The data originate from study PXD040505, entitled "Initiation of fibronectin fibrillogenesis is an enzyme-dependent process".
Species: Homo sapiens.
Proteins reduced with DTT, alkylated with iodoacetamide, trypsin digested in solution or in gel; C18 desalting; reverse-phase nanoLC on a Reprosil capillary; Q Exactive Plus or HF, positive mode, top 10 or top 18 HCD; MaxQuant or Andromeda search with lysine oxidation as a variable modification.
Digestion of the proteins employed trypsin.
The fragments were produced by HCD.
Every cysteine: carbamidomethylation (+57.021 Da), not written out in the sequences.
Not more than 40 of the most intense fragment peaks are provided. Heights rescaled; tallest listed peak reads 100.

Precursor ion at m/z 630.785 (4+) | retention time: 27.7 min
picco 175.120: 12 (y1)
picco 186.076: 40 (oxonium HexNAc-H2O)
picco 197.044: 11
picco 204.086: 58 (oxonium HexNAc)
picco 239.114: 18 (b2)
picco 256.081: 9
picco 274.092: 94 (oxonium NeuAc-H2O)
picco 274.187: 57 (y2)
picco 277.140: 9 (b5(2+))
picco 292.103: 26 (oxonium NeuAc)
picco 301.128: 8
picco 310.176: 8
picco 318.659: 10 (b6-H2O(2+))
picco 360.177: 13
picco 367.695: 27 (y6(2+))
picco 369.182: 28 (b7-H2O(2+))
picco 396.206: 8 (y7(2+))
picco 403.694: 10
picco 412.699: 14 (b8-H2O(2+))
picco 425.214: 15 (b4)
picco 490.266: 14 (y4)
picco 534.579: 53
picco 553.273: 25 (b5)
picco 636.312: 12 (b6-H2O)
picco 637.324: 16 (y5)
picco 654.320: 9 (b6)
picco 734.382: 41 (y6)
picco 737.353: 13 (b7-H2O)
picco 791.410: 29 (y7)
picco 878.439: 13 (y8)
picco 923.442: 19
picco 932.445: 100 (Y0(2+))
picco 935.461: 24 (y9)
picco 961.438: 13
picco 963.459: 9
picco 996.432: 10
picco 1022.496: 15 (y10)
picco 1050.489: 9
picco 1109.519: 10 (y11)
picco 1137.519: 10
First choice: HTSVQTTSSGSGPFTDVR with O-linked sugar of composition HexNAc1Hex1NeuAc1 (+656.228 Da); the site is not settled
Match confidence: 90%
Close rivals: none
Observed mass: 2519.111 Da